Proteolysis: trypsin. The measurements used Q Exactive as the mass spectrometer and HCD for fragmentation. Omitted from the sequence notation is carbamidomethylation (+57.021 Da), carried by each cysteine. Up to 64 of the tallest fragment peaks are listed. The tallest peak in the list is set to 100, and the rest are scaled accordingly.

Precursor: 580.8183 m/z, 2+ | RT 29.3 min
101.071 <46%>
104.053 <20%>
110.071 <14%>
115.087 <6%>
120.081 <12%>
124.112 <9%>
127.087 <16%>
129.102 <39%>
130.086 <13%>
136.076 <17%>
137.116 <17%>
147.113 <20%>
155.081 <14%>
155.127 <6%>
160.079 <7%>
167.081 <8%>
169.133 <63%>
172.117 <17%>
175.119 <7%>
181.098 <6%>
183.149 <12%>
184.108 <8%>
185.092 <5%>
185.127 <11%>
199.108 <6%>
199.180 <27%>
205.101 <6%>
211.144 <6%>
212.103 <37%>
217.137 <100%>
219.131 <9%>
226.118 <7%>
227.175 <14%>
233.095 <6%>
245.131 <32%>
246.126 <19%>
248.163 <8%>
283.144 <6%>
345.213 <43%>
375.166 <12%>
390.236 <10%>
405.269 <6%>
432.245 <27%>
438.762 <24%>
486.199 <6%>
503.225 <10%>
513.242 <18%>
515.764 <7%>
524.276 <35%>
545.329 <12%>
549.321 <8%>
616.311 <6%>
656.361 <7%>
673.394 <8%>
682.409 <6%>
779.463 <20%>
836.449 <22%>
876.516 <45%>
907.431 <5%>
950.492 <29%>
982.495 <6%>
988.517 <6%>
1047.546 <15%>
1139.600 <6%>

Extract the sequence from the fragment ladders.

A precursor at m/z 580.8183 with charge 2+ means a neutral mass of 1159.622 Da.

y series (read from the C-terminus; start 19.018, water plus a proton):
y1 147.113: +128.095 = K
y2 248.163: +101.050 = T
y3 345.213: +97.050 = P
y4 432.245: +87.032 = S
y5 545.329: +113.084 = L/I
y6 673.394: +128.065 = Q
y7 836.449: +163.055 = Y
y8 950.492: +114.043 = N
y9 1047.546: +97.054 = P
Last y -> MH+ (whole peptide): 113.08 = L/I

The b ions, taken from the N-terminus, build up from a proton (1.007):
b2 211.144: +210.137 = a gap consistent with L/I + P
b 616.311: +405.167 = a stretch of undetermined residues

It matches IPNYQLSPTK, which is 1159.624 Da by calculation. These steps cannot tell L from I.

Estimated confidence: 0.99
Fragment annotation:
147.113	y1
248.163	y2
345.213	y3
432.245	y4
545.329	y5
673.394	y6
836.449	y7
950.492	y8
1047.546	y9
524.276	y9(2+)
211.144	b2
616.311	b5
129.102	y1-H2O
130.086	y1-NH3
656.361	y6-NH3
515.764	y9-NH3(2+)
183.149	a2
375.166	int PNY
503.225	int PNYQ
101.071	imm(Q)
136.076	imm(Y)